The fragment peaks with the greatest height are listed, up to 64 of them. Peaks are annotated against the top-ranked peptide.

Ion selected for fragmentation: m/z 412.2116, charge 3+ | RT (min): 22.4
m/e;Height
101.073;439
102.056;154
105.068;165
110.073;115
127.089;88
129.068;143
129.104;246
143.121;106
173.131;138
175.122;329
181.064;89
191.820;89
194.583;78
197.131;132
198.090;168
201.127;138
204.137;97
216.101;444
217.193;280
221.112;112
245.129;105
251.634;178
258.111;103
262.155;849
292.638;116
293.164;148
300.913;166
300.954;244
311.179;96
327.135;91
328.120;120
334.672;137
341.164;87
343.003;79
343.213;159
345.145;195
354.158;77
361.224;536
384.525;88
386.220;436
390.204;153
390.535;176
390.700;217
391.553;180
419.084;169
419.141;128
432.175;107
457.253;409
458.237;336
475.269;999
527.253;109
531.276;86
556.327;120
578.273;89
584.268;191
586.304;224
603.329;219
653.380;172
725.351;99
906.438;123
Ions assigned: 101.073 = immonium Q, 102.056 = immonium E, 173.131 = a2, 175.122 = y1, 198.090 = internal SQ-H2O, 201.127 = b2, 216.101 = internal SQ, 245.129 = y2-NH3, 258.111 = internal QE, 262.155 = y2, 293.164 = y5-H2O^2, 311.179 = b3-H2O, 327.135 = internal SQE-H2O, 343.213 = y3-H2O, 345.145 = internal SQE, 361.224 = y3, 432.175 = internal SQES, 457.253 = y4-H2O, 458.237 = y4-NH3, 475.269 = y4, 527.253 = b5-H2O, 586.304 = y5-NH3, 603.329 = y5, 906.438 = y8
Assignment: ISQESSQNVSR, very strong, 99%
Mods: none
Elemental formula: C48H83N17O21
Mass error: +14.6 ppm
Share of listed intensity explained: 56%
Protein: Serine protease (CKN69_02795, A0A2R8A4C0)
Position in protein: 33-43
Measured neutral mass: 1233.613 Da

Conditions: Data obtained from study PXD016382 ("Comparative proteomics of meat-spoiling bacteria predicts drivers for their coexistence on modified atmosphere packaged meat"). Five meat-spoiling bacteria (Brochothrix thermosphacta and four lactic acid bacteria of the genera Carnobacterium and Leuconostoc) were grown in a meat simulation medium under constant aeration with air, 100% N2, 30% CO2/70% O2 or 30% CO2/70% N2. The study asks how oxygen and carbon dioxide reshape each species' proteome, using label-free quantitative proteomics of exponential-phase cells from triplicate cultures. Recorded for this sample: material: bacterial cells; medium: meat simulation medium; time: exponential growth phase. Proteins were digested with trypsin. Mass spectrometer: Q Exactive HF-X. Fragmentation method: HCD.